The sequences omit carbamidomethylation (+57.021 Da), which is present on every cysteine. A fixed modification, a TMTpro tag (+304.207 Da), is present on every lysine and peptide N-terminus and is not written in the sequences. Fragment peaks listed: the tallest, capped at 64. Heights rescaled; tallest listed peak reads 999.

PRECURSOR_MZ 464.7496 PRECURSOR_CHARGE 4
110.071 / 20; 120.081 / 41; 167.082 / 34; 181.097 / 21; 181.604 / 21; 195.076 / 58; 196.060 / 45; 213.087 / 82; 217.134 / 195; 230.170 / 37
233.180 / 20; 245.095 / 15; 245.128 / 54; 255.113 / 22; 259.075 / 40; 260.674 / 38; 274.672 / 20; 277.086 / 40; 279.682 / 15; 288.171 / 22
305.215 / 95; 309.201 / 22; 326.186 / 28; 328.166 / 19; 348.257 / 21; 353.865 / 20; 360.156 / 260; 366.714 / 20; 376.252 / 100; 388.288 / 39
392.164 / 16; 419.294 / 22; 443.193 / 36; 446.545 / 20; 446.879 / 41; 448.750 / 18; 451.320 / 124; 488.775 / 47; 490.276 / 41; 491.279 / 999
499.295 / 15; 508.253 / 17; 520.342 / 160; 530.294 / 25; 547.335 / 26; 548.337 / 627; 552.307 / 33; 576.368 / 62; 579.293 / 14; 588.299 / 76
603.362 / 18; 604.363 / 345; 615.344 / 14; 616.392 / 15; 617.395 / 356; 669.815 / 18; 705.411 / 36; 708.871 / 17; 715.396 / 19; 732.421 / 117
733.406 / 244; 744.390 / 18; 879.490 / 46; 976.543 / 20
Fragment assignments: 451.320 = y1 +K | 520.342 = y2 +S(-h2o) | 260.674 = y2(2+) | 617.395 = y3 +P | 309.201 = y3(2+) | 732.421 = y4 +D | 366.714 = y4(2+) | 879.490 = y5 +F | 976.543 = y6 +P | 488.775 = y6(2+) | 376.252 = b1 +A | 491.279 = b2 +D | 604.363 = b3 +I | 733.406 = b4 +E | 715.396 = b4-H2O | 348.257 = a1 | 576.368 = a3 | 705.411 = a4 | 448.750 = p-CH4SO(4+) | 167.082 = internal-PS(-h2o) | 213.087 = internal-DP | 217.134 = internal-PF-CO | 245.095 = internal-M(ox)P | 245.128 = internal-PF | 259.075 = internal-EM(ox)-H2O | 277.086 = internal-EM(ox) | 360.156 = internal-PFD | 392.164 = internal-M(ox)PF | 120.081 = imm(F) | 305.215 = cleaved tag
Best match: ADIEM(ox)PFDPS(-h2o)K, 90%
Elemental formula: C71[13C]14H132N14[15N]4O25S; From protein: Filamin-B (Flnb, Q80X90); Precursor neutral mass: 1854.969 Da

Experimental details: The sample was sourced from Mus musculus. Conditions of this sample: multiplex: pooled TMTpro-16plex channels of mixed experimental conditions. Cleaved with trypsin. The instrument in this experiment was Orbitrap Eclipse; ions were fragmented by HCD.